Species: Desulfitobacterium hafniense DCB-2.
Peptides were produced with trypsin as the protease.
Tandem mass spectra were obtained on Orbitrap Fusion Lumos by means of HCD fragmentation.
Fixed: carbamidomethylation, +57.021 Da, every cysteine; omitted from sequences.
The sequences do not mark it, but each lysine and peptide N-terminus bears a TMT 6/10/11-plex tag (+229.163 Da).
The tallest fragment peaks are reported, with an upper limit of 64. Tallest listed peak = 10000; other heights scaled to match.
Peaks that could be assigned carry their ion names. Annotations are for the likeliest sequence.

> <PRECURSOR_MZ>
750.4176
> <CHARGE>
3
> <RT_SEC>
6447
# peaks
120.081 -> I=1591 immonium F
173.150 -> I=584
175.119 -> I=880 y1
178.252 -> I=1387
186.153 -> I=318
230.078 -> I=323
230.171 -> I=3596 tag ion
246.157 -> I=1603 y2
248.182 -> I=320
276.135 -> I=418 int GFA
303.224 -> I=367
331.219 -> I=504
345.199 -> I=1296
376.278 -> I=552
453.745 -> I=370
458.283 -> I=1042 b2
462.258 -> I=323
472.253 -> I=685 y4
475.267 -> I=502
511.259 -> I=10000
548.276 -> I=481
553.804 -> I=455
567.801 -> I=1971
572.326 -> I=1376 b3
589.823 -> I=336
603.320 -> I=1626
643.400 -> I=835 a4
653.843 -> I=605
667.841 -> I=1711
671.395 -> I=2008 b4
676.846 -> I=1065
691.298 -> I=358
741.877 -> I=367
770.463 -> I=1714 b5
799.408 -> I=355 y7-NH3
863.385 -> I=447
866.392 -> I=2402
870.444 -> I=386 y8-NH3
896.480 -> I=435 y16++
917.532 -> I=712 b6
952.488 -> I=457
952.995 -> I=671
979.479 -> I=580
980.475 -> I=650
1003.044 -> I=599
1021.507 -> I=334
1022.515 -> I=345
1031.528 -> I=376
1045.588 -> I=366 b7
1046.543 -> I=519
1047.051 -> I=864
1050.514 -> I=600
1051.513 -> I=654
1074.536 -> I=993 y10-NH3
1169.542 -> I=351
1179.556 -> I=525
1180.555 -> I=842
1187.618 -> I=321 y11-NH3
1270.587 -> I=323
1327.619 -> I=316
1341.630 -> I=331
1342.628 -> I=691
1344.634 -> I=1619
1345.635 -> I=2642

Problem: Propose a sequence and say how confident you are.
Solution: LDNVVFQLGFATSRPEAR
Assignment confidence: confident, 99%

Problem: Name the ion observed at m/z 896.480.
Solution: At m/z 896.480 the ion is y16++, which denotes the last 16 residues (NVVFQLGFATSRPEAR), charge 2+.

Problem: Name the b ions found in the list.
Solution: b2, b3, b4, b5, b6 and b7.

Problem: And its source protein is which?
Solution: Small ribosomal subunit protein uS4 (rpsD, B8G1Z3), residues 101 to 118.